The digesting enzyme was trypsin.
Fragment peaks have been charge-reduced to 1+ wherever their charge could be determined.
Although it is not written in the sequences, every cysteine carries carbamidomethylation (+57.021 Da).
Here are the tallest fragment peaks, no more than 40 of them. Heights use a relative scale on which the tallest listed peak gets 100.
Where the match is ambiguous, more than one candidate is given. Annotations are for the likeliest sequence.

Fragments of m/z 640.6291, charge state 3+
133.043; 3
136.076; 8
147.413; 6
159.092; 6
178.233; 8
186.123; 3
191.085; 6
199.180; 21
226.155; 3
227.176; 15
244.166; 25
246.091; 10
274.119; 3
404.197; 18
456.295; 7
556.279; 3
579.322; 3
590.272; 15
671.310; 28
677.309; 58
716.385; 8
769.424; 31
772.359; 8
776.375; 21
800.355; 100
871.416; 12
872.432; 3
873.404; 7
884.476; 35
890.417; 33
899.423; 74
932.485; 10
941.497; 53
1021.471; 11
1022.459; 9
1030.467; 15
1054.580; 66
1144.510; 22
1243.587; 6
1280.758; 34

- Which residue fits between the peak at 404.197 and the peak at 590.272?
  The gap equals 186.075 and corresponds to tryptophan (W), which has a residue mass of 186.079.

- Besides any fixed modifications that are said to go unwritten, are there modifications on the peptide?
  No modifications to list.

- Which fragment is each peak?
  * 800.355 = b7
* 899.423 = b8
* 677.309 = y5
* 890.417 = y7
* 671.310 = b6
* 244.166 = y2
* 1144.510 = b10
* 776.375 = y6
* 404.197 = y3
* 1030.467 = b9
* 590.272 = y4
* 1021.471 = y8
* 246.091 = int. MN
* 772.359 = a7
* 873.404 = y7-17
* 159.092 = imm W
* 1243.587 = b11
* 274.119 = int. SW
* 226.155 = y2-18
* 556.279 = b5
* 133.043 = imm C(cam)

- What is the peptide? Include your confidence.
  VRGQDDEVMNVSWCPK (confidence 0.99)